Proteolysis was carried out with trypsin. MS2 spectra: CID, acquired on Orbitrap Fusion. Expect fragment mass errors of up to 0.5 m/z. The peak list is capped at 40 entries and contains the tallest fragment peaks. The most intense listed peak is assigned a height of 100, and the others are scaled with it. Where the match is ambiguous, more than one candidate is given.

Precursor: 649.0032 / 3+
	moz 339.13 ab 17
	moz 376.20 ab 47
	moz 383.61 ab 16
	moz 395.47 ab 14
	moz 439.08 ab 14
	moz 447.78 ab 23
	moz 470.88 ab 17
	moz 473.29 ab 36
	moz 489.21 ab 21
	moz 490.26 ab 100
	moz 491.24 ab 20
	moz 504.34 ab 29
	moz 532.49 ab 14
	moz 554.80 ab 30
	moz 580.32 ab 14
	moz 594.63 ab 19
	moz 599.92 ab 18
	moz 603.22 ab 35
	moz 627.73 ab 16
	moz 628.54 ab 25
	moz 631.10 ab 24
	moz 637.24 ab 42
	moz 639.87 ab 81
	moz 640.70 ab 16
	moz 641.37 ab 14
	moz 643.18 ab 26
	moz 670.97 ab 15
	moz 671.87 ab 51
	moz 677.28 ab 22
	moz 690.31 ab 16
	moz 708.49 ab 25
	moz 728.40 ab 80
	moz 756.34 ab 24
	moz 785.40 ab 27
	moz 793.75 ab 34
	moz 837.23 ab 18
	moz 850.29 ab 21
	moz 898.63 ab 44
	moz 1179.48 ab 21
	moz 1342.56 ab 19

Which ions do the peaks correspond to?
y2 at 490.26; b12^2+ at 728.40; b11^2+ at 671.87; y1 at 376.20; y2-NH3 at 473.29; y3 at 603.22; y7^2+ at 554.80; y6^2+ at 504.34; b13^2+ at 785.40; precursor-H2O^3+ at 643.18; y8^2+ at 628.54; y9^2+ at 708.49; y5^2+ at 447.78; b10 at 1179.48; y2 iso1 at 491.24; b11 at 1342.56; b7 at 837.23; b6 at 690.31; y4^2+ at 383.61

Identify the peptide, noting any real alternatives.
SIEEAC(cam)FTLQYLNK(tmt)
Posterior probability: 99%

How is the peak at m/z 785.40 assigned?
m/z 785.40 = b13^2+; the first 13 residues (SIEEACFTLQYLN), charge 2+.